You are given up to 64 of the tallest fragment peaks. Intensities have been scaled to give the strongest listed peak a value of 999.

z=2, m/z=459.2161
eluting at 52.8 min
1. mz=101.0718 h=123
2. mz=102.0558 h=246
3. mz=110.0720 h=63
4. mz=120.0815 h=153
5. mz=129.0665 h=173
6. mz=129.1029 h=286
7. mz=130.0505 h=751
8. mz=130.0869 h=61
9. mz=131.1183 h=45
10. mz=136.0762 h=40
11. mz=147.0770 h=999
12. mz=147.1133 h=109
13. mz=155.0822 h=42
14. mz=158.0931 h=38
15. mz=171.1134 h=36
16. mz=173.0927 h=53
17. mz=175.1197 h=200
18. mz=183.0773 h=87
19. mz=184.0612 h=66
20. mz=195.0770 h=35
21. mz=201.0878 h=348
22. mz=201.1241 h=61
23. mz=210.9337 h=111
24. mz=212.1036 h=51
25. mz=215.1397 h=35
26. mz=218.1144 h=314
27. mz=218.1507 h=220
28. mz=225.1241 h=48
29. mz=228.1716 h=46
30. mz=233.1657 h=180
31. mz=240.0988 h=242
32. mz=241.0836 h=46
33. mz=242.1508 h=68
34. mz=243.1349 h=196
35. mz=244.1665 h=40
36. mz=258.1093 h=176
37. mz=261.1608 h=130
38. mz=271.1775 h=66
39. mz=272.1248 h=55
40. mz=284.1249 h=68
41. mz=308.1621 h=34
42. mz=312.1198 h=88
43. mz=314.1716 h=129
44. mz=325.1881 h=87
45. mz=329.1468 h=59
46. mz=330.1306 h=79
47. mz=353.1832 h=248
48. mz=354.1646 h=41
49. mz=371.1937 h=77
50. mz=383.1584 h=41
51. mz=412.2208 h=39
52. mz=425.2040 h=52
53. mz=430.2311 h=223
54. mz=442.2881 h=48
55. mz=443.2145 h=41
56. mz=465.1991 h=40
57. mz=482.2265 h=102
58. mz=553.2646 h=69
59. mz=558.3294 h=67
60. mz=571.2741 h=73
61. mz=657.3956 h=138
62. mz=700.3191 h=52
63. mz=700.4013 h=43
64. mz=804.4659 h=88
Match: EQLEAEAQ
Conf.: 98%
Monoisotopic mass: 916.4138 Da; Precursor mass error: +4.2 ppm; Matched intensity: 59%; Species: Drosophila melanogaster; Measured neutral mass: 916.418 Da; Specificity: one end was not made by the enzyme
Labelled peaks:
| m/z | ion |
|---|---|
| 147.08 | y1 |
| 218.11 | y2 |
| 258.11 | b2 |
| 371.19 | b3 |
| 571.27 | b5 |
| 700.32 | b6 |
| 129.07 | y1-H2O |
| 130.05 | y1-NH3 |
| 201.09 | y2-NH3 |
| 329.15 | y3-H2O |
| 330.13 | y3-NH3 |
| 240.10 | b2-H2O |
| 241.08 | b2-NH3 |
| 353.18 | b3-H2O |
| 354.16 | b3-NH3 |
| 482.23 | b4-H2O |
| 553.26 | b5-H2O |
| 102.06 | a1 |
| 215.14 | internal-LE-CO |
| 225.12 | internal-LE-H2O |
| 242.15 | internal-QL |
| 243.13 | internal-LE |
| 272.12 | internal-AEA |
| 314.17 | internal-LEA |
| 443.21 | internal-LEAE |
| 101.07 | immonium Q |

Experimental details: The sample is from Drosophila melanogaster. Peptides were generated by digestion with trypsin. How were the ions fragmented? By HCD.